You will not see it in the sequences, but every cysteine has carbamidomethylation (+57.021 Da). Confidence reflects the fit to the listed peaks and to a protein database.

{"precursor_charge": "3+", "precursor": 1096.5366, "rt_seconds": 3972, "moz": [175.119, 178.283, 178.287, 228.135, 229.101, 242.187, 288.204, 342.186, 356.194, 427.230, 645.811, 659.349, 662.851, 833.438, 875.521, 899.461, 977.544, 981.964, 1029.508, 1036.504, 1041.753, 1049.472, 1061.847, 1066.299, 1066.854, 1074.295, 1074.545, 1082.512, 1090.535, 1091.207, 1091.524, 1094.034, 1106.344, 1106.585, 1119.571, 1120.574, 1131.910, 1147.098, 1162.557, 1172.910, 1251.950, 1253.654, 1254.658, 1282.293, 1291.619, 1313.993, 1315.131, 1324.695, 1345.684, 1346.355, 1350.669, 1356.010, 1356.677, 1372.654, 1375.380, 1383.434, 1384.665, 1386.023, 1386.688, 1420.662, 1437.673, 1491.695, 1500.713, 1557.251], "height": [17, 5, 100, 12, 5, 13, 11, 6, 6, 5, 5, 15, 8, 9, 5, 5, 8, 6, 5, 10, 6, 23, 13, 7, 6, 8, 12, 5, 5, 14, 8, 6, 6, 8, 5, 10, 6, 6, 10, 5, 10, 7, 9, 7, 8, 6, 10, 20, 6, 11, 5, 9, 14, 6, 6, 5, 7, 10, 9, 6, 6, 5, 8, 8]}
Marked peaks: y9 = 1049.472; b12 = 1324.695; y1 = 175.119; y6 = 659.349; b2 = 228.135; y2 = 288.204; y10 = 1162.557; b11 13C = 1254.658; b15++ = 833.438; b10 = 1106.585; b9 = 977.544; b12++ = 662.851; b11 = 1253.654; PML internal = 342.186; y17++ = 981.964; b27-NH3++ = 1491.695; b20++ = 1119.571; y11++ = 645.811; precursor-NH3+++ = 1090.535
Assignment: NLGIETHVIEFAPMLMAEQLDQM[Oxidation]GGEQLR with an M+1 precursor
How sure: 70%
Also possible: NLGIETHVIEFAPMLMAEQ[Deamidated]LDQM[Oxidation]GGEQLR (prob. 20%)
A deamidated peptide is hard to tell from a heavier isotope of the unmodified one.
Protein's organism: Escherichia coli

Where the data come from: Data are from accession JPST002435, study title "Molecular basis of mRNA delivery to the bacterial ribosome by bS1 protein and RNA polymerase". The origin of the sample is Escherichia coli. Conditions of this sample: fraction: peptide SEC fraction 6. The protease used was trypsin. Spectra were acquired by HCD fragmentation; the instrument was Orbitrap Fusion Lumos.